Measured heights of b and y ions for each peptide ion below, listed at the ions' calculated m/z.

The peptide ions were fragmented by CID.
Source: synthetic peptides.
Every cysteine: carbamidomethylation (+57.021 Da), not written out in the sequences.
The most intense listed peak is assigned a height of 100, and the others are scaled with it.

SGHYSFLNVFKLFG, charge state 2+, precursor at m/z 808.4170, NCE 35
282.1197	4	b3
336.1918	1	y3
445.1830	5	b4
464.2867	6	y4
532.2150	3	b5
611.3552	10	y5
640.8248	9	b11^2
679.2834	7	b6
697.3668	100	b12^2
710.4236	3	y6
736.3903	20	y12^2
764.9010	3	y13^2
770.9010	58	b13^2
792.3675	9	b7
824.4665	4	y7
906.4105	8	b8
937.5505	5	y8
1005.4789	29	b9
1084.6190	4	y9
1152.5472	28	b10
1171.6510	9	y10
1280.6422	8	b11
1334.7144	5	y11
1393.7263	3	b12

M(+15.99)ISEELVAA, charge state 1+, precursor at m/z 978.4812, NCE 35
477.2014	1	b4
606.2440	6	b5
631.3297	1	y6
718.3618	2	y7
719.3280	26	b6
818.3964	100	b7
889.4335	97	b8

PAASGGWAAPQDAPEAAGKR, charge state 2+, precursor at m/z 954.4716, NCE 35
327.1663	6	b4
360.2354	1	y3
431.2725	3	y4
441.2092	2	b6
502.3096	5	y5
627.2885	7	b7
698.3256	11	b8
728.4050	19	y7
734.3706	2	y14^2
769.3628	25	b9
791.3920	4	y16^2
799.4421	54	y8
834.9081	2	y17^2
866.4155	1	b10
870.4266	6	y18^2
905.9452	2	y19^2
914.4690	7	y9
1109.5011	29	b12
1139.5803	100	y11
1180.5382	5	b13
1210.6174	30	y12
1281.6545	19	y13
1406.6335	3	b15
1467.7339	3	y14
1477.6707	1	b16
1524.7554	2	y15
1548.7078	1	b17
1581.7769	2	y16
1733.8242	3	b19

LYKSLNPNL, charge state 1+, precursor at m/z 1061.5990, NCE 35
343.1976	11	y3
405.2496	3	b3
457.2405	14	y4
492.2816	9	b4
570.3246	3	y5
605.3657	18	b5
657.3566	9	y6
719.4086	100	b6
785.4516	24	y7
816.4614	8	b7
930.5043	19	b8
948.5149	12	y8

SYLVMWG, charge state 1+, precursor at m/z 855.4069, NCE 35
364.1867	7	b3
393.1591	5	y3
463.2551	11	b4
492.2275	3	y4
594.2956	38	b5
605.3116	2	y5
780.3749	100	b6

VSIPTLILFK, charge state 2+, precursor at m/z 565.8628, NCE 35
187.1077	3	b2
294.1812	1	y2
300.1918	4	b3
407.2653	3	y3
416.2706	20	y7^2
472.8126	32	y8^2
520.3494	2	y4
734.4811	2	y6
831.5339	100	y7
944.6179	8	y8
1031.6499	3	y9

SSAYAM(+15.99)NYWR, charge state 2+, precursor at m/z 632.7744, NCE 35
246.1084	7	b3
361.1983	50	y2
393.1736	1	y5^2
409.1718	12	b4
428.6922	4	y6^2
480.2089	11	b5
510.2238	37	y7^2
524.2616	17	y3
545.7424	78	y8^2
589.2584	7	y9^2
638.3045	15	y4
741.2872	5	b7
785.3399	53	y5
856.3770	100	y6
904.3505	17	b8
1019.4404	38	y7
1090.4298	17	b9

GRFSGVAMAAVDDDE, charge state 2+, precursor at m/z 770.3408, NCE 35
263.0874	5	y2
378.1143	2	y3
439.2211	3	b9^2
448.2303	2	b4
474.7396	8	b10^2
493.1413	14	y4
505.2518	2	b5
524.2739	7	b11^2
581.7873	8	b12^2
592.2097	19	y5
604.3202	22	b6
639.3008	27	b13^2
663.2468	22	y6
675.3573	17	b7
696.8143	100	b14^2
734.2839	27	y7
741.8301	2	y14^2
806.3978	35	b8
865.3244	11	y8
877.4349	34	b9
936.3615	16	y9
948.4720	34	b10
1035.4299	2	y10
1047.5404	49	b11
1092.4514	2	y11
1162.5674	6	b12
1179.4834	1	y12
1277.5942	4	b13
1326.5519	2	y13
1392.6212	1	b14

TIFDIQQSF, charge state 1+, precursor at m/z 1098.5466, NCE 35
381.1768	4	y3
477.2344	15	b4
509.2354	34	y4
590.3184	33	b5
622.3195	8	y5
718.3770	50	b6
737.3464	7	y6
846.4356	94	b7
884.4149	47	y7
933.4677	100	b8

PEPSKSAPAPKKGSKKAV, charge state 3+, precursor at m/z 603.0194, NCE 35
227.1026	6	b2
317.2183	1	y3
471.8084	3	y9^2
555.8533	2	y11^2
589.3668	2	y6
591.3719	9	y12^2
634.8879	7	y13^2
697.3515	6	b7
698.9354	3	y14^2
717.4617	1	y7
742.4514	3	y15^2
745.9199	4	b15^2
790.9778	100	y16^2
809.9674	3	b16^2
855.4991	1	y17^2
865.4414	1	b9

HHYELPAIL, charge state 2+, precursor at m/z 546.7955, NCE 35
245.1860	3	y2
389.1876	2	b6^2
413.2758	14	y4
424.7061	28	b7^2
481.2481	100	b8^2
526.3599	2	y5
567.2310	2	b4
680.3151	16	b5
848.4050	23	b7
961.4890	3	b8